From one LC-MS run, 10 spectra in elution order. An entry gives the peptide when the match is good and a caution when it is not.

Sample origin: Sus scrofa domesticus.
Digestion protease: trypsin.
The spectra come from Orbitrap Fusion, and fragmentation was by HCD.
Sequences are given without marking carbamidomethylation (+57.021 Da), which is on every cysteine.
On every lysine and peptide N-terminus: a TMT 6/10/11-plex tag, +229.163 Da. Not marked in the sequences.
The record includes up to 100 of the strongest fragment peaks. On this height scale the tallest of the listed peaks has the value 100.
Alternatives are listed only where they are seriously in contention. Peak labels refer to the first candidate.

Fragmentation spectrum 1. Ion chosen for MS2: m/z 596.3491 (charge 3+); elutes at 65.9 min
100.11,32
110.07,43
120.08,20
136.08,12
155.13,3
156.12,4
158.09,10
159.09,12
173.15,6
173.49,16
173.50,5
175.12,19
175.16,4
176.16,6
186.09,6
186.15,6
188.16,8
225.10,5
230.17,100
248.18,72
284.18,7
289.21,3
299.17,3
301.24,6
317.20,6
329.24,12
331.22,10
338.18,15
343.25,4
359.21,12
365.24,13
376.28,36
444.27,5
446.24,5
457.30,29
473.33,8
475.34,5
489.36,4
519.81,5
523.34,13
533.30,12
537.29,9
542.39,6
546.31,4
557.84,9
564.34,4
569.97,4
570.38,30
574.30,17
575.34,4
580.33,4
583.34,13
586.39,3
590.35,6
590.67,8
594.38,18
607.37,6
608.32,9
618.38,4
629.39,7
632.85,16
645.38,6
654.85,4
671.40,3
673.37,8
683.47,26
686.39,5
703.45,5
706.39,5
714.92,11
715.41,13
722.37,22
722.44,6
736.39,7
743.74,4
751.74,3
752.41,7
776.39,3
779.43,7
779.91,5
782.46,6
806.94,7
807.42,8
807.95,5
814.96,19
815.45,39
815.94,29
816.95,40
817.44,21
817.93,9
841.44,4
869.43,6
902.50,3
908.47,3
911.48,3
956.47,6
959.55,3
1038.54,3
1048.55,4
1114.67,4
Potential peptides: unknown
Observed mass: 1786.025 Da
Several fragments fit a peptide of similar m/z: SYGANFSWNKR (3+), giving y1 175.12, b3 537.29, b4 608.32, b5 722.37, b6 869.43, b7 956.47

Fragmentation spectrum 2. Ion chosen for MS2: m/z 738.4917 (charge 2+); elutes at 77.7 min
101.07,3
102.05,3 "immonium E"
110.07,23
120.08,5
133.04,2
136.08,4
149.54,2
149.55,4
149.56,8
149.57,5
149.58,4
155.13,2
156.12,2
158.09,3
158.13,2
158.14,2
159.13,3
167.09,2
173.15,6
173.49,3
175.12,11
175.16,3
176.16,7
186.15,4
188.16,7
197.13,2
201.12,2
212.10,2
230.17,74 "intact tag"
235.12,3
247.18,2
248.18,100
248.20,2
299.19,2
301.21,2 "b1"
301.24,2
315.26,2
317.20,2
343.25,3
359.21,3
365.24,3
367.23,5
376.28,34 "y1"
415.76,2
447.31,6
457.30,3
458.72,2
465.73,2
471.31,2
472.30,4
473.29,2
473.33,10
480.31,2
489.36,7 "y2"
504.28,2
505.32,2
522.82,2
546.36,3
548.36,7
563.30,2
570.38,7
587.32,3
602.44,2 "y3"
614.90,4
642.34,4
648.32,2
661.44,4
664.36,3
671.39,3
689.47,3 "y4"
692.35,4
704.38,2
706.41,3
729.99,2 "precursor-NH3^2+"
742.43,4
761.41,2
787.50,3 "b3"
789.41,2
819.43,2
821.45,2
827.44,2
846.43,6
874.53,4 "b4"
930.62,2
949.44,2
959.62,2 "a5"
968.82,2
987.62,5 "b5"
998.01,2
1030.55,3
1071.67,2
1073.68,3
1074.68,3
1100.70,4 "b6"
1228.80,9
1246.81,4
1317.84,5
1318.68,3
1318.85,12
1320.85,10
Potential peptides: {"AEKSLLK": 0.35, "other": 0.65}
Observed mass: 1474.969 Da

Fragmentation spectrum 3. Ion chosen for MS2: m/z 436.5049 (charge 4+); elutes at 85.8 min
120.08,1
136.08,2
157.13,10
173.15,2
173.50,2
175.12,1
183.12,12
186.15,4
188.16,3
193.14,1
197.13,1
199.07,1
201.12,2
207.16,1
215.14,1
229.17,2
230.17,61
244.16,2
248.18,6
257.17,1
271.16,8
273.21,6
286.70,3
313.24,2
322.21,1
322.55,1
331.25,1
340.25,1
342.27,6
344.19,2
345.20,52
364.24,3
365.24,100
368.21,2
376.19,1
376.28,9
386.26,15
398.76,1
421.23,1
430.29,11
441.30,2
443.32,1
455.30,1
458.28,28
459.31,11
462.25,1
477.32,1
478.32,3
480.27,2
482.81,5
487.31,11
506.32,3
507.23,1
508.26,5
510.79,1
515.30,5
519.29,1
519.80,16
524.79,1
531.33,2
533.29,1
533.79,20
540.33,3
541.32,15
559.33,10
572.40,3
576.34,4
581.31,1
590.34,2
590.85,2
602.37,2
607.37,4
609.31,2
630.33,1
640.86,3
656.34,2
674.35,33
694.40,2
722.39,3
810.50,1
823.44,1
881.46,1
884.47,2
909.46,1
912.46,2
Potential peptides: none found
Observed mass: 1741.990 Da

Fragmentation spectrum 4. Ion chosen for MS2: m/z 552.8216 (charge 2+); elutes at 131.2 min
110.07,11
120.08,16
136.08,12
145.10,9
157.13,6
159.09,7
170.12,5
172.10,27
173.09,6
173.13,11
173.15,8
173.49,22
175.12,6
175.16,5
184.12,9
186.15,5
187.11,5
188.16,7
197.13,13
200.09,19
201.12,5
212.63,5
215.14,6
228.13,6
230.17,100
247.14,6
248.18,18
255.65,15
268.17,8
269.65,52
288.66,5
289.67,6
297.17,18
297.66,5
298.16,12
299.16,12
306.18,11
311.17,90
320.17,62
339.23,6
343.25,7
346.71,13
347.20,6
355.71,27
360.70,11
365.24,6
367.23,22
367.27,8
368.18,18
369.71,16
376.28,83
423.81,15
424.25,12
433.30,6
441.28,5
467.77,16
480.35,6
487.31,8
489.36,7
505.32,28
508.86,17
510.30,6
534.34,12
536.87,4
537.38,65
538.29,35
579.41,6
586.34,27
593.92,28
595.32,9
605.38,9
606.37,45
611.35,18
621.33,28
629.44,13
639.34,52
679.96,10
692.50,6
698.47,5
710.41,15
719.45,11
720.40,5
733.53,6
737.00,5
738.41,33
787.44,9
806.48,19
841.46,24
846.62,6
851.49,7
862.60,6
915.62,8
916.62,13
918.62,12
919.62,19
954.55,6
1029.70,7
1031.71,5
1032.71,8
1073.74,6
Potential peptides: not identified
Observed mass: 1103.629 Da
Several fragments fit a peptide of similar m/z: HGNTVLTALGGILKK (4+), giving y1 376.28, b2 424.25, b3 538.29, b4 639.34, y2 733.53, b5 738.41, y3 846.62, b6 851.49, y6 1073.74

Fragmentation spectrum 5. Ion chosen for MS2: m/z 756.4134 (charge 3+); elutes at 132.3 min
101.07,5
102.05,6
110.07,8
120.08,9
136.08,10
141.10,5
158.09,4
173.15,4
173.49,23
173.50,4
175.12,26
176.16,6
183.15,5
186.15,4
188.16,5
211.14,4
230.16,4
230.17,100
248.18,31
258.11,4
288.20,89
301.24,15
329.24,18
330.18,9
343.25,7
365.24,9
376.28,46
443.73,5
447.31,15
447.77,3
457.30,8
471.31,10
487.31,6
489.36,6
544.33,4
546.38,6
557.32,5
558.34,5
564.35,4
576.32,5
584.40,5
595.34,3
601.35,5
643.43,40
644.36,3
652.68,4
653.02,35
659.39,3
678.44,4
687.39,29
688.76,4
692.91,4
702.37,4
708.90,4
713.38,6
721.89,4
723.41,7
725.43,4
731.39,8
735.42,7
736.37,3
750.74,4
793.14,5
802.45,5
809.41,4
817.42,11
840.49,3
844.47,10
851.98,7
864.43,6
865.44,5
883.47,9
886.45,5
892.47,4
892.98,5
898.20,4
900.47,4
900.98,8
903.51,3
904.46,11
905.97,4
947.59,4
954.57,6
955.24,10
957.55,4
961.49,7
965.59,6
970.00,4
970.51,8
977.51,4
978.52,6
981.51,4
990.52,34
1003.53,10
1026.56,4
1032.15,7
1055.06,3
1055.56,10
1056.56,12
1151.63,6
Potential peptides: unidentified
Observed mass: 2266.218 Da

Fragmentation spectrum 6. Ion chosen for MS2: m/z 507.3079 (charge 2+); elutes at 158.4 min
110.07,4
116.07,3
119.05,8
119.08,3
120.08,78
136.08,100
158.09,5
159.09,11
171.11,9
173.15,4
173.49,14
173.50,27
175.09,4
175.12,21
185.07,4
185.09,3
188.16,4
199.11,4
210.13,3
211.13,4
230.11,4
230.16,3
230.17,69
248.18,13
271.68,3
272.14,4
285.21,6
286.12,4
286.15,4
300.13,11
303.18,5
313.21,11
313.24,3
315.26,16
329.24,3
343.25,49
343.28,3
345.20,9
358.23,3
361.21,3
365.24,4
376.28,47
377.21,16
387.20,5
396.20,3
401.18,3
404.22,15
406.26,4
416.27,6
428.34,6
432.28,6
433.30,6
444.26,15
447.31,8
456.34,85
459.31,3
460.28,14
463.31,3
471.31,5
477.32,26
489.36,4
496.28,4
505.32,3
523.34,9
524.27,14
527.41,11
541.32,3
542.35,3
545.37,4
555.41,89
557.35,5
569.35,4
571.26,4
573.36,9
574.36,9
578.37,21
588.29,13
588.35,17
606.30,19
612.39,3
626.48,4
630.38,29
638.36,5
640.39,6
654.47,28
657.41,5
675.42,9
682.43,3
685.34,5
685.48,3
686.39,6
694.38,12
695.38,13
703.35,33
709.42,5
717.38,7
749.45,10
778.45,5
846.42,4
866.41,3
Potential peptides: unknown
Observed mass: 1012.601 Da

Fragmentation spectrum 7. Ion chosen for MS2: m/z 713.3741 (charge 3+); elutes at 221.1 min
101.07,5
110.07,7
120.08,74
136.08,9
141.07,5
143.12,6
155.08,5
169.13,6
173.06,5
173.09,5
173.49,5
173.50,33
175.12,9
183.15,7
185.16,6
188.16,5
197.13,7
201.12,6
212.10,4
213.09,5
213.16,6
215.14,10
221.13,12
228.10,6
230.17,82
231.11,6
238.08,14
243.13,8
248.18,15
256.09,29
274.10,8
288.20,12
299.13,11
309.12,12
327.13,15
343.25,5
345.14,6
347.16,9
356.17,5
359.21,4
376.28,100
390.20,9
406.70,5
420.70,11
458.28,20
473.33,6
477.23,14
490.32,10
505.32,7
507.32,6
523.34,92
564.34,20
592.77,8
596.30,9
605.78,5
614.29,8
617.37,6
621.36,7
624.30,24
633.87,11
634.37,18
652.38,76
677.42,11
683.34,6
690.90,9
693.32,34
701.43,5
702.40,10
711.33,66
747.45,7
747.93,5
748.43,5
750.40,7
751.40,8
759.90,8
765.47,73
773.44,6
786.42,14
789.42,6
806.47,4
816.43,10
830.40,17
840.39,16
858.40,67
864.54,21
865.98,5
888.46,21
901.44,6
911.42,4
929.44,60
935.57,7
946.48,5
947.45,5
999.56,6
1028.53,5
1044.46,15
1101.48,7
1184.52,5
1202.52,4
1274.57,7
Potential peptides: not identified
Observed mass: 2137.100 Da
Several fragments fit a peptide of similar m/z: EVPFADLSNMEIGMK (3+), giving y1 376.28, b2 458.28, y2 507.32, y3 564.34, y4 677.42, b4 702.40, b5 773.44, y5 806.47, b6 888.46

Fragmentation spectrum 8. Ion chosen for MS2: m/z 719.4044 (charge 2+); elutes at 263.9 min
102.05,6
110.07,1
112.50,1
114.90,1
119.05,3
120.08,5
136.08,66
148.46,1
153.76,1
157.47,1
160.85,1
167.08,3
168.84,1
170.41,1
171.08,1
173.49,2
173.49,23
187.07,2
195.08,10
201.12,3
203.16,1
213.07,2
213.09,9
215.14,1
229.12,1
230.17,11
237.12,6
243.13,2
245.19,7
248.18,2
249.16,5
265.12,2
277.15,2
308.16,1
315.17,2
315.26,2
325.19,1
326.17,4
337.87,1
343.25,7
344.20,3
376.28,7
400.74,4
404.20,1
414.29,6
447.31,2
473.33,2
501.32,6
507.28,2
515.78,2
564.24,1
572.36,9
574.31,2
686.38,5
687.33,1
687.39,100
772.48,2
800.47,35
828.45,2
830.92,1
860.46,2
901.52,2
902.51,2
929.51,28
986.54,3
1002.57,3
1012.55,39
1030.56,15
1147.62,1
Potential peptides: no confident match
Observed mass: 1436.794 Da

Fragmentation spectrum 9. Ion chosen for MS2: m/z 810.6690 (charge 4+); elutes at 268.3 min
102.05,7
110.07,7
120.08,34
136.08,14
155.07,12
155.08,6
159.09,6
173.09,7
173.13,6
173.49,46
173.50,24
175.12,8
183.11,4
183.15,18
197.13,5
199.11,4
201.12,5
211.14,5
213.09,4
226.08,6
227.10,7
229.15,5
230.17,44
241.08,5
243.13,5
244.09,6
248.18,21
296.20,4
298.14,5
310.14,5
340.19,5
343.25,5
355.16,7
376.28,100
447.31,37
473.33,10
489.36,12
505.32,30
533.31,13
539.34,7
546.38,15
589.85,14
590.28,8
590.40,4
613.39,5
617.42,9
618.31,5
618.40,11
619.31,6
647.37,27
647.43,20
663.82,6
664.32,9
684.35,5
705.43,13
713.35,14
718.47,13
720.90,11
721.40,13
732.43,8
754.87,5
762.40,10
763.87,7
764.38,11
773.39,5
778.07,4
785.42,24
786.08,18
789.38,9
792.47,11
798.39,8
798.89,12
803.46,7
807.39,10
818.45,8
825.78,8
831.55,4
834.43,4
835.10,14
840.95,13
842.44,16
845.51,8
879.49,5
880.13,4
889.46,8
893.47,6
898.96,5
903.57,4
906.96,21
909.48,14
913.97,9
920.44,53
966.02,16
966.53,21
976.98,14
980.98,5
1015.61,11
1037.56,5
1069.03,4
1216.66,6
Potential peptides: unknown
Observed mass: 3238.647 Da

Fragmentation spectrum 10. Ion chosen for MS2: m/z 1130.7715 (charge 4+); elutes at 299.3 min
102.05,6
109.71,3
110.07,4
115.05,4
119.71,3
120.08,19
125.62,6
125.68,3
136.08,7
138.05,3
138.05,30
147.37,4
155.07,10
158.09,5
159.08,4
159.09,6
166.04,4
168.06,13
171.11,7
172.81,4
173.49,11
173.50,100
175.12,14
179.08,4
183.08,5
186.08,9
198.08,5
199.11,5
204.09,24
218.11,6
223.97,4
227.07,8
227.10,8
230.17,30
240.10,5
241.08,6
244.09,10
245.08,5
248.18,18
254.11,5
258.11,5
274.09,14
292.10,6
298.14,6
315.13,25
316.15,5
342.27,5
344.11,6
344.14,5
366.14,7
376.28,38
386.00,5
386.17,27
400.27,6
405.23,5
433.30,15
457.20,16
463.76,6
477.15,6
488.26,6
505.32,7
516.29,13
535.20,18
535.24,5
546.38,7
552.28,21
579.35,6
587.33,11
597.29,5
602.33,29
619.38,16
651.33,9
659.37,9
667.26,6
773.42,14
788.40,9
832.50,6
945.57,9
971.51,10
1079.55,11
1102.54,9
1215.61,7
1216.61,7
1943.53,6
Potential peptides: no reliable match
Observed mass: 4519.057 Da
Several fragments fit a peptide of similar m/z: GLSDGEWQLVLNVWGK (2+), giving y1 376.28, b2 400.27, y2 433.30, b4 602.33, y3 619.38, b6 788.40, y6 945.57, b8 1102.54, b9 1215.61